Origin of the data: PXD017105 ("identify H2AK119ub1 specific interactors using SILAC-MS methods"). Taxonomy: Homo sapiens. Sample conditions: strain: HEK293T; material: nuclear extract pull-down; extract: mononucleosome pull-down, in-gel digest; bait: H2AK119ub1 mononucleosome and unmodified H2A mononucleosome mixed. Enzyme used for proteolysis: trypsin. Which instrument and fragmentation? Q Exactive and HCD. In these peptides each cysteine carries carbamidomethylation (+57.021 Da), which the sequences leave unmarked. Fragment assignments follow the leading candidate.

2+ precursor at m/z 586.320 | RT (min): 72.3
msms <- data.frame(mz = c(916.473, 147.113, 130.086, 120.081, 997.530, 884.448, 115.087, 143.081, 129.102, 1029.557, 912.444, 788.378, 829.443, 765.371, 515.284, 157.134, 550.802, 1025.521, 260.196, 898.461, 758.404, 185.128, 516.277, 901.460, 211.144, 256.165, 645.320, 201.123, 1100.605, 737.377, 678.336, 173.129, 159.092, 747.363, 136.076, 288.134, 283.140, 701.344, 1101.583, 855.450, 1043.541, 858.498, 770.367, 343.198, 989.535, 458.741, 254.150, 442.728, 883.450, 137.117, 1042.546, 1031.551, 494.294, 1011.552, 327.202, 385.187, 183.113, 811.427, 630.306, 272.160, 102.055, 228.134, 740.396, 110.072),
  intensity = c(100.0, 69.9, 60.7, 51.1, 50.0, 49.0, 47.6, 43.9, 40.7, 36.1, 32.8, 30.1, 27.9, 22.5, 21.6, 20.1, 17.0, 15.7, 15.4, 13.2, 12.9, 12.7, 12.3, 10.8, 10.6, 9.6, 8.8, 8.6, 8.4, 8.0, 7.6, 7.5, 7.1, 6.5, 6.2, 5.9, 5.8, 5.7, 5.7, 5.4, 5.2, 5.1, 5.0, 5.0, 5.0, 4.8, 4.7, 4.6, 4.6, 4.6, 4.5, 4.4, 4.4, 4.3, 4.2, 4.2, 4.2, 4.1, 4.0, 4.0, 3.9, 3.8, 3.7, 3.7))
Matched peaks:
| m/z | ion |
|---|---|
| 147.113 | y1 |
| 260.196 | y2 |
| 494.294 | y4 |
| 645.320 | y5 |
| 758.404 | y6 |
| 829.443 | y7 |
| 916.473 | y8 |
| 458.741 | y8²⁺ |
| 1029.557 | y9 |
| 515.284 | y9²⁺ |
| 1100.605 | y10 |
| 550.802 | y10²⁺ |
| 143.081 | b2 |
| 256.165 | b3 |
| 343.198 | b4 |
| 678.336 | b7 |
| 765.371 | b8 |
| 912.444 | b9 |
| 1025.521 | b10 |
| 129.102 | y1-H2O |
| 130.086 | y1-NH3 |
| 740.396 | y6-H2O |
| 811.427 | y7-H2O |
| 898.461 | y8-H2O |
| 1011.552 | y9-H2O |
| 747.363 | b8-H2O |
| 115.087 | a2 |
| 737.377 | a8 |
| 884.448 | a9 |
| 997.530 | a10 |
| 157.134 | internal AL-CO |
| 173.129 | internal LS-CO |
| 183.113 | internal LS-H2O |
| 185.128 | internal AL |
| 201.123 | internal LS |
| 254.150 | internal ALS-H2O |
| 272.160 | internal ALS |
| 120.081 | imm F |
Top candidate: AALSALESFLK with a sodium ion in place of a proton (+21.982 Da) (unlocalised) 90%
Measured neutral mass: 1170.625 Da